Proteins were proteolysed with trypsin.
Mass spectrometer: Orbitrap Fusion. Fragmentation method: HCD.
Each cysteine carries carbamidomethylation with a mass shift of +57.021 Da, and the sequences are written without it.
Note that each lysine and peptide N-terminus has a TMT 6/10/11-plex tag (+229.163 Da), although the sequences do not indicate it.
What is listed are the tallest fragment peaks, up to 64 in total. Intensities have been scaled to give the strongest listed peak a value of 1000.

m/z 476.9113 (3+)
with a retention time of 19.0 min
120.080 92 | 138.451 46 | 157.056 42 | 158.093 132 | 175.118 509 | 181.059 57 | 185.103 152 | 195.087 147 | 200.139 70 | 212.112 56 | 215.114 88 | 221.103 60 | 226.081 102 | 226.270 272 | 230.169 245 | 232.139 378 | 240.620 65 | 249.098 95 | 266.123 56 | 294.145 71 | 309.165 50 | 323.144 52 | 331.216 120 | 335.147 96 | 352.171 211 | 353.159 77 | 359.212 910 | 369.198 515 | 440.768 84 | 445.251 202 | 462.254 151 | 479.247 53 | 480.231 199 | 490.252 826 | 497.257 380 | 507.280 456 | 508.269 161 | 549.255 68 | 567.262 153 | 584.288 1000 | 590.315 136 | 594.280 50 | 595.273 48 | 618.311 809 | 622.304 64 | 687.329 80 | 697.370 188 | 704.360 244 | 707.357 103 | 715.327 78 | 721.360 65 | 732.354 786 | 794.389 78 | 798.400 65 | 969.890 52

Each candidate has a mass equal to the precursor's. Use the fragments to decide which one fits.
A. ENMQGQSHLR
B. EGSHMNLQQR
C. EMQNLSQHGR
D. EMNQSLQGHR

Answer: C (EMQNLSQHGR). Ion matches (b and y): 4 for A, 2 for B, 11 for C and 8 for D.

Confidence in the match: almost certain
Fragment ions:
y5	584.29
b1	359.21
b2	490.25
b3	618.31
b4	732.35
y3	369.20
y1	175.12
y4	497.26
y2	232.14
whole tag	230.17
a4	704.36
y3-NH3	352.17
y4-NH3	480.23
y6	697.37
y5-NH3	567.26
y3²⁺	185.10
a2	462.25
int. HG	195.09
a3	590.32
y1-NH3	158.09
a1	331.22
y2-NH3	215.11
y7-NH3	794.39
b4-NH3	715.33
y4-NH3²⁺	240.62
int. QH	266.12
y4-H2O	479.25
int. QHG	323.14